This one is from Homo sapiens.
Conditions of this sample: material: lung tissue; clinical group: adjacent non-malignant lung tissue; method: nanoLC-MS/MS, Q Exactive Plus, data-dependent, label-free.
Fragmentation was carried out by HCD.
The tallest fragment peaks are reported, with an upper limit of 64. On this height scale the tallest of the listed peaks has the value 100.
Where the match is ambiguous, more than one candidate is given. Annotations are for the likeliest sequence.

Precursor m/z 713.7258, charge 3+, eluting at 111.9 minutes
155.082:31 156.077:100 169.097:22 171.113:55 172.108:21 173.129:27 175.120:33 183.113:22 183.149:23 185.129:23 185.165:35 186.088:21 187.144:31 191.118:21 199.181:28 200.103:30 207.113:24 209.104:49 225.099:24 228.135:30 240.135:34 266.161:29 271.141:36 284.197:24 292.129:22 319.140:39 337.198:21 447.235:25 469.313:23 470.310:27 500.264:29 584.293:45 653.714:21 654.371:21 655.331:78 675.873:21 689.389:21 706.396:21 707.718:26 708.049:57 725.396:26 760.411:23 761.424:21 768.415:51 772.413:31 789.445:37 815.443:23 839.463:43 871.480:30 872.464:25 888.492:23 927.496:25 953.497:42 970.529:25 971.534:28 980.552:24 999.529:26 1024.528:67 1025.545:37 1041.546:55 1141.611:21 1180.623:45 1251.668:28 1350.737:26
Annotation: y1 +H (156.077); y2 +Y (319.140); y3 +K (447.235); y4 +H (584.293); y5 +A (655.331); y6 +L (768.415); y7 +A (839.463); y8 +N (953.497); y9 +A (1024.528); y11 +GV (1180.623); y12 +A (1251.668); y13 +V (1350.737); y13^2 (675.873); y14^2 +V (725.396); y15^2 +K (789.445); y18^2 +AYQ (970.529); b2 +QA (200.103); b3 +A (271.141); b8 (888.492); b8-NH3 (871.480); b10-NH3 (999.529); b10-NH3^2 (500.264); a2 (172.108); precursor-H2O^3 (707.718); precursor-NH3^3 (708.049); internal-VA (171.113); internal-AL (185.129); internal-AN (186.088); internal-AH (209.104); internal-VAG (228.135); internal-HK (266.161); internal-YQ (292.129); internal-AHK (337.198)
Suggested sequence: QAAYQKVVAGVANALAHKYH
Posterior probability: 0.90
Monoisotopic mass: 2138.1385 Da | Intensity explained: 60% | Backbone bonds with an ion: 16 of 19 | Neutral mass: 2138.156 Da | Order not shown by the fragments: Q1-A2, Y4-Q5, G10-V11